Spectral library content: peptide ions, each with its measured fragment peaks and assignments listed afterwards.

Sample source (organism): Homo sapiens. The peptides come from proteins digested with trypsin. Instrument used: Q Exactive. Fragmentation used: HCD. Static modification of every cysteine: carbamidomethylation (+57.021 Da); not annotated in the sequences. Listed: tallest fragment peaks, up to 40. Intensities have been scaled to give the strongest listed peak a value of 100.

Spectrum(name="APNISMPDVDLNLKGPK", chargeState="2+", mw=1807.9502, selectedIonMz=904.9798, peaks=[(129.102,6,"y1-H2O"),(141.102,9,"a2"),(169.097,6,"b2"),(200.139,6,"int NI-CO"),(212.103,26,"int PN"),(228.134,4,"int NI"),(283.140,23,"b3"),(297.192,7),(301.187,10,"y3"),(325.186,17,"int PNI"),(352.161,4),(368.229,23,"a4"),(394.208,4),(396.223,13,"b4"),(412.219,6,"int PNIS"),(427.181,4,"int PDVD"),(429.281,9,"y4"),(434.239,4),(465.244,8,"b5-H2O"),(483.256,9,"b5"),(538.298,7),(542.365,4,"y5"),(596.285,8,"b6-H2O"),(598.334,6,"y11 2+"),(614.295,7,"b6"),(654.307,4,"int PDVDLN"),(656.409,5,"y6"),(767.388,5),(769.490,10,"y7"),(884.518,6,"y8"),(895.484,6),(952.511,5),(983.587,9,"y9"),(1098.610,4,"y10"),(1177.664,4,"y11-H2O"),(1195.665,100,"y11"),(1326.705,21,"y12"),(1413.737,48,"y13"),(1526.817,8,"y14"),(1640.863,6,"y15")])
Confidence in the match: 0.99

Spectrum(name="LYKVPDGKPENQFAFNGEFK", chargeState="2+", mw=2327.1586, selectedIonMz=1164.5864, peaks=[(129.102,68,"y1-H2O"),(183.149,6),(249.159,12,"a2"),(277.154,11,"b2"),(292.165,10,"int YK"),(294.181,10,"y2"),(380.192,6),(398.203,22,"int PDGK"),(405.249,21,"b3"),(419.228,9),(476.322,7,"a4"),(480.244,7,"y4"),(486.306,20,"b4-H2O"),(497.271,6),(504.316,100,"b4"),(594.286,10,"y5"),(716.395,7,"b6"),(741.355,10,"y6"),(806.890,5,"y14 2+"),(812.391,10,"y7"),(892.924,6),(901.512,10,"b8"),(904.419,5,"y16-NH3 2+"),(912.929,32,"y16 2+"),(916.977,6),(917.480,8),(959.458,8,"y8"),(962.462,13,"y17 2+"),(1017.999,6,"b18 2+"),(1026.510,9,"y18 2+"),(1155.580,6,"precursor-H2O 2+"),(1156.072,10,"precursor-NH3 2+"),(1201.559,7,"y10"),(1410.632,7,"y12-NH3"),(1427.655,61,"y12"),(1531.671,6),(1612.774,24,"y14"),(1806.838,6,"y16-H2O"),(1807.831,13,"y16-NH3"),(1824.851,79,"y16")])
Confidence in the match: 0.99